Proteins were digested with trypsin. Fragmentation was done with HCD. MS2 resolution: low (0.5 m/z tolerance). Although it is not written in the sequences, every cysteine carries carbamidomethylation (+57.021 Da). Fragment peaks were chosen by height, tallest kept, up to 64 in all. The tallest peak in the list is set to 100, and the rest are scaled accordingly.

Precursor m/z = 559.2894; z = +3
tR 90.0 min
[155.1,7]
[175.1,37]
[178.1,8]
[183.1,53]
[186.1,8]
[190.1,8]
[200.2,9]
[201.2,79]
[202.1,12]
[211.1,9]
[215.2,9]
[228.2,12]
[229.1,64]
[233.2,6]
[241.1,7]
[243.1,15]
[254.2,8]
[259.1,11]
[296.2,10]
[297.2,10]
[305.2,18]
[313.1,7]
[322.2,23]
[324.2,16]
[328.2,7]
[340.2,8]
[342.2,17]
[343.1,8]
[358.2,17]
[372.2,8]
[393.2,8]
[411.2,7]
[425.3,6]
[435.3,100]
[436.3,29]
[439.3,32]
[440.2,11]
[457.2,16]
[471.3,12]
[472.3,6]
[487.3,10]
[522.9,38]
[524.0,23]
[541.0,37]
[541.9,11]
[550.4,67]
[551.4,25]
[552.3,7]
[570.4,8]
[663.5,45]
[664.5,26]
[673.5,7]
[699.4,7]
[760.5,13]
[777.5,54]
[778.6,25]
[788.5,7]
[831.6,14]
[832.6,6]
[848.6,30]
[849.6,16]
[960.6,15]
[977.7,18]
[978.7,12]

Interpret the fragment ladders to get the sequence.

The neutral mass of the precursor (m/z 559.2894, 3+) is 1674.846 Da.

y series, C-terminal residue first, counted from water plus a proton (19.018):
y1 175.1: +156.1 = R
y2 322.2: +147.1 = F
y3 435.3: +113.1 = L/I
y4 550.4: +115.1 = D
y5 663.5: +113.1 = L/I
y6 777.5: +114.0 = N
y7 848.6: +71.1 = A
y8 977.7: +129.1 = E
Gap from the last y ion to MH+: 698.2 = residues left unassigned

b series, N-terminal end first, starting from the mass of a proton (1.007):
b2 229.1: +228.1 = maybe D + L/I, or E + V, or M + P, or N + N; order not shown
b3 342.2: +113.1 = L/I
b4 457.2: +115.0 = D
b5 570.4: +113.2 = L/I
b6 699.4: +129.0 = E

The steps fix [228.1]LDLEEANLDLFR, where a mass stands for residues that they leave open. Mass does not tell L from I, so L stands for either.

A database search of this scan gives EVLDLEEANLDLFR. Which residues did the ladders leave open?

The gap of 228.1 is EV, calculated 228.111.
The whole peptide comes to 1674.846 Da, against 1674.846 measured.

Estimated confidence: 0.99
Peak assignments:
175.1 y1
201.2 a2
211.1 b2-H2O
229.1 b2
305.2 y2-NH3
322.2 y2
324.2 b3-H2O
342.2 b3
435.3 y3
436.3 y3 isotope
439.3 b4-H2O
440.2 b4-H2O isotope
457.2 b4
550.4 y4
551.4 y4 isotope
570.4 b5
663.5 y5
699.4 b6
777.5 y6
778.6 y6 isotope
848.6 y7
849.6 y7 isotope
977.7 y8
978.7 y8 isotope